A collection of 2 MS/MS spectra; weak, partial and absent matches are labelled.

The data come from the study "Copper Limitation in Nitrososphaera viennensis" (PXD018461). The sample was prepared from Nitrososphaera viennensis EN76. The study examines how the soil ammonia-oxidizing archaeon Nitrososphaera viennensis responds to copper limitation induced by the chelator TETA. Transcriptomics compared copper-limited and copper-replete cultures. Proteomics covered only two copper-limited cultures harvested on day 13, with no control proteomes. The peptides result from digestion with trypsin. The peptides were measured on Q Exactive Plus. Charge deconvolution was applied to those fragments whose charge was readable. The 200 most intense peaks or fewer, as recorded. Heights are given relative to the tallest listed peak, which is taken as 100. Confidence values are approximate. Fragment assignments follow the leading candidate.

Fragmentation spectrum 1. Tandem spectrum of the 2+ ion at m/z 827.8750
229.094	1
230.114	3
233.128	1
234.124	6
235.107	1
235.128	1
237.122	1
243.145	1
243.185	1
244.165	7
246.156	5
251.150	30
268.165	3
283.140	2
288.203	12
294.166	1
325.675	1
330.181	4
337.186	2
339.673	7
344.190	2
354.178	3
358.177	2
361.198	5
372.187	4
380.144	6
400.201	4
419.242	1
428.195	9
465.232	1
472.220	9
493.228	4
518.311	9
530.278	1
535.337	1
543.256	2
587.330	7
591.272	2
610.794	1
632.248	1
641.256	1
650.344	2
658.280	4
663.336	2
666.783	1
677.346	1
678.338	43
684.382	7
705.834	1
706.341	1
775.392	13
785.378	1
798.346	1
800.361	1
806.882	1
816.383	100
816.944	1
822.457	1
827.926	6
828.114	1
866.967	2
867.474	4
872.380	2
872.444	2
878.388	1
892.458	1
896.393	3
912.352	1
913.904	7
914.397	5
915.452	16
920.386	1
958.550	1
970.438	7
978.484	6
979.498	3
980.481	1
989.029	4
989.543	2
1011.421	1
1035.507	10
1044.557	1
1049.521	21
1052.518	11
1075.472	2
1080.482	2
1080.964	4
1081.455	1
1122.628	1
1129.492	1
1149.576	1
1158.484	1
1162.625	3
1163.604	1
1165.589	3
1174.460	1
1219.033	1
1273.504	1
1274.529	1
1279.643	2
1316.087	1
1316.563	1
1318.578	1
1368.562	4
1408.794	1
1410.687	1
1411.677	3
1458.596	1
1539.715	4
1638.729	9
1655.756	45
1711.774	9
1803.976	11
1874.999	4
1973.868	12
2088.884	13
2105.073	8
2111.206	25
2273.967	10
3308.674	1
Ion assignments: [(816.383, "y7"), (915.452, "y8"), (1052.518, "y9"), (246.156, "y2"), (1539.715, "y13"), (1165.589, "y10"), (1279.643, "y11"), (591.272, "y5"), (358.177, "y3-NH3"), (706.341, "y12^2+ isotope"), (1410.687, "y12"), (705.834, "y12^2+")]
Top hit: DEMNLHVPQSEEAR
Match confidence: very high, 98%
Modifications: none
Backbone bonds with an ion: 9 of 13
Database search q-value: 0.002
Source protein: Multifunctional fusion protein (rpoA, A0A060HJ87)
Measured neutral mass: 1653.735 Da

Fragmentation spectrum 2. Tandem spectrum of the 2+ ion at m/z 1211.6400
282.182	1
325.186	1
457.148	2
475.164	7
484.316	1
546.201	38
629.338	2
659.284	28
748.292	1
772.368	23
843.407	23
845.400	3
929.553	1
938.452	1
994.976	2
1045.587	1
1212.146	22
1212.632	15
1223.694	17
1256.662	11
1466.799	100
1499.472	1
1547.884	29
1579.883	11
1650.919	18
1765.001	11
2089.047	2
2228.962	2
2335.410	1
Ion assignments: [(1466.799, "y14"), (546.201, "b5"), (659.284, "b6"), (772.368, "b7"), (843.407, "b8"), (1650.919, "y16"), (1256.662, "y12"), (1579.883, "y15"), (475.164, "b4"), (929.553, "y9"), (282.182, "PAL internal")]
Top hit: C[Pyro-carbamidomethyl]FSPALIALPLPDDKLTVGAANR
Match confidence: very low, 35%
Measured neutral mass: 2421.265 Da